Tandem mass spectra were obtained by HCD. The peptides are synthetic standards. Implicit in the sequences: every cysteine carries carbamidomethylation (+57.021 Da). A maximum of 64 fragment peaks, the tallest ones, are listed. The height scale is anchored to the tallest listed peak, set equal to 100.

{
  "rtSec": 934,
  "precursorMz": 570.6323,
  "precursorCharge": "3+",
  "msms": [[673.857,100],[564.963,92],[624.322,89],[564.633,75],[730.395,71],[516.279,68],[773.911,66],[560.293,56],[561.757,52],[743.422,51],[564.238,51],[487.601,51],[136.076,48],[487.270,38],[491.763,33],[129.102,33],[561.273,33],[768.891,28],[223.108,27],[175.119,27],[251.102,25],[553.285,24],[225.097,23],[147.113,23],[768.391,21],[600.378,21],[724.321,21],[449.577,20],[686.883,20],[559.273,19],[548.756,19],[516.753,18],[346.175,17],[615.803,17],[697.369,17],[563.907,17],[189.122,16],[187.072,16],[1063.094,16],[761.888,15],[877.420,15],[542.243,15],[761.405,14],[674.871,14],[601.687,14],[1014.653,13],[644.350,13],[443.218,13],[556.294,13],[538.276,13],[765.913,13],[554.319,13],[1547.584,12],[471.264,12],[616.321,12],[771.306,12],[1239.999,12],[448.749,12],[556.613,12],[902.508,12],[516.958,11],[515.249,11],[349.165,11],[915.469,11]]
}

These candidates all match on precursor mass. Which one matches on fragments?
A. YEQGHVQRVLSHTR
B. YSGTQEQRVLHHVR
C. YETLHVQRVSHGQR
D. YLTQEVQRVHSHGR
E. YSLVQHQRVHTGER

Choice E (YSLVQHQRVHTGER). Looking at matched b and y ions, we get 3 for A, 5 for B, 3 for C, 3 for D and 9 for E.

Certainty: 0.99
Ions assigned: 175.119 y1, 491.763 y8++, 560.293 y9++, 624.322 y10++, 673.857 y11++, 730.395 y12++, 487.270 y12+++, 773.911 y13++, 516.279 y13+++, 251.102 b2, 768.391 b13++, 615.803 y10-NH3++, 346.175 b3-H2O, 616.321 b10-NH3++, 223.108 a2, 564.633 prec-H2O+++, 564.963 prec-NH3+++, 187.072 internal-GE, 136.076 Y immonium, 487.601 y12+++ 13C, 768.891 b13++ 13C